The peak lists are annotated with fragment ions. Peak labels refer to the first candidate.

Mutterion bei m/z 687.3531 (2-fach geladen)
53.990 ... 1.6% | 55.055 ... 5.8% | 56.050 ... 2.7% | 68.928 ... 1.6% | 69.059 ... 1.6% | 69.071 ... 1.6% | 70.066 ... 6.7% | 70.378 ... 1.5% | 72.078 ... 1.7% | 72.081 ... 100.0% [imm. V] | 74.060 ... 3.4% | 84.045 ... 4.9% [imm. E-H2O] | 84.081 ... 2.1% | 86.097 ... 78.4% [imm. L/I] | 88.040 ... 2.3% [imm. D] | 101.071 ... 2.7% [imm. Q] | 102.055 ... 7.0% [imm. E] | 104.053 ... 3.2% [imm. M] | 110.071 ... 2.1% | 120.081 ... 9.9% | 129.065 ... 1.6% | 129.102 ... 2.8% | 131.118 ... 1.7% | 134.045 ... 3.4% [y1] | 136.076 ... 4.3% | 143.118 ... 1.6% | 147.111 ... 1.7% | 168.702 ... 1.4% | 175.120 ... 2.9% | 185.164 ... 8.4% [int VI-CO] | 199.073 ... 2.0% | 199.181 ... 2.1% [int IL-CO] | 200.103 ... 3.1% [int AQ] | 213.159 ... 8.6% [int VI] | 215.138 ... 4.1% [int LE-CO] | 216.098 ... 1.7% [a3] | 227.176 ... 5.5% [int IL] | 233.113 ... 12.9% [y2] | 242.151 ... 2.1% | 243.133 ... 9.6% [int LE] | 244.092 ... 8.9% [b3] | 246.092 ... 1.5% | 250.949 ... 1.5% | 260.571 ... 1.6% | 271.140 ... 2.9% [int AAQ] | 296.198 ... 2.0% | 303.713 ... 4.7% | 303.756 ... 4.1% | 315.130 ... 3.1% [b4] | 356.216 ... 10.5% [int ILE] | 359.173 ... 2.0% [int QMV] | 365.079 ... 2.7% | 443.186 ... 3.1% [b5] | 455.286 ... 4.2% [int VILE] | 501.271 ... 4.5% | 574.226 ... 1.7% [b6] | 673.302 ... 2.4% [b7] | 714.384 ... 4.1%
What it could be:
* GDAAQMVILELVD - very strong, 99%
Explained intensity: 76%; Cleavages seen: 7 of 12; Protein: Large ribosomal subunit protein bL17 (rplQ, A0A3F3H1Z6); Precursor neutral mass: 1372.692 Da; Residues whose order the peaks leave open: G1-A3, I8-L11

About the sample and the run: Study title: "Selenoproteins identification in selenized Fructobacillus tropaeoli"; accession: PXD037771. The analysed material came from Fructobacillus tropaeoli. Recorded for this sample: strain: CRL 2034; material: cell-free extract; medium: MRSf; time: 24 h growth; extract: size-exclusion chromatography selenium peak fraction, trypsin digest. The digesting enzyme was trypsin. MS/MS on Q Exactive HF, fragmentation by HCD.